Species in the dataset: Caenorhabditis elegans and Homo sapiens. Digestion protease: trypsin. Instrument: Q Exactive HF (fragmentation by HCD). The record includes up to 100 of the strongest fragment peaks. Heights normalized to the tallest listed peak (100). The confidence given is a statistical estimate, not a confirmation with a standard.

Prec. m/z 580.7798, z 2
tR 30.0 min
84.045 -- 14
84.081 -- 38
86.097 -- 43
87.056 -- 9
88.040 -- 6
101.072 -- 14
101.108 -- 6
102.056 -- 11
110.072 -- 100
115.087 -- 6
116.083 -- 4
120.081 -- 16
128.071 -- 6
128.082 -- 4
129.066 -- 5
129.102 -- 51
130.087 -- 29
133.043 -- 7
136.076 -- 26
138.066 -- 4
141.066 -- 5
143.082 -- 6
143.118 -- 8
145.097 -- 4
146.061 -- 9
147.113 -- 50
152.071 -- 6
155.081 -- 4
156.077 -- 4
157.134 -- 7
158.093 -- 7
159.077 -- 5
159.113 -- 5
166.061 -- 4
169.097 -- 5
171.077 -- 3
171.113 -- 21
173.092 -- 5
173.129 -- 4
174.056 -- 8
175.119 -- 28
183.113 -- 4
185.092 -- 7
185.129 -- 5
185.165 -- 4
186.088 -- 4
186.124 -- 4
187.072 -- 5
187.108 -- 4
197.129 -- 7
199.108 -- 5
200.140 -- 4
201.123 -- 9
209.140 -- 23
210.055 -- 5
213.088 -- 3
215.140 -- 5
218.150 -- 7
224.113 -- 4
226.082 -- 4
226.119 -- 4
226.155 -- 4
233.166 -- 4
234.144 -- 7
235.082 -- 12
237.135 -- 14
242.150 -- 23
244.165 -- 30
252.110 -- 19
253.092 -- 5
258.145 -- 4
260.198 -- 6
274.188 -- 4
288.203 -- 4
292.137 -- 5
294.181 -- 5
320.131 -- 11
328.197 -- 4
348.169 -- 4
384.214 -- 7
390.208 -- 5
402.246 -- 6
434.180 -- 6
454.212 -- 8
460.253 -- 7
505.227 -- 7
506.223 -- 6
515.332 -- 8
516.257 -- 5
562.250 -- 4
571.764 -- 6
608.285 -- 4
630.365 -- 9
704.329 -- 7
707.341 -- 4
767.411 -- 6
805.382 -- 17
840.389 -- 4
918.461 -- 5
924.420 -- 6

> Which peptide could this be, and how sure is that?
HVEQNVC[Carbamidomethyl]FK
Estimated confidence: 99%
Next best: none in contention

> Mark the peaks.
- 147.113: y1
- 294.181: y2
- 454.212: y3
- 924.420: y7
- 237.135: b2
- 608.285: b5
- 707.341: b6
- 129.102: y1-H2O
- 130.087: y1-NH3
- 348.169: b3-H2O
- 209.140: a2
- 571.764: p-H2O 2+
- 84.045: imm(E-H2O)
- 84.081: imm(K-NH3)
- 87.056: imm(N)
- 101.072: imm(Q)
- 101.108: imm(K)
- 102.056: imm(E)
- 110.072: imm(H)
- 120.081: imm(F)
- 133.043: imm(C(cam))

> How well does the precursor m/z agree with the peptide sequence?
The theoretical m/z is 580.7795, which gives an error of +0.5 ppm.

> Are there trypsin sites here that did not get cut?
No missed sites.

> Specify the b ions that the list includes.
b2, b5 and b6.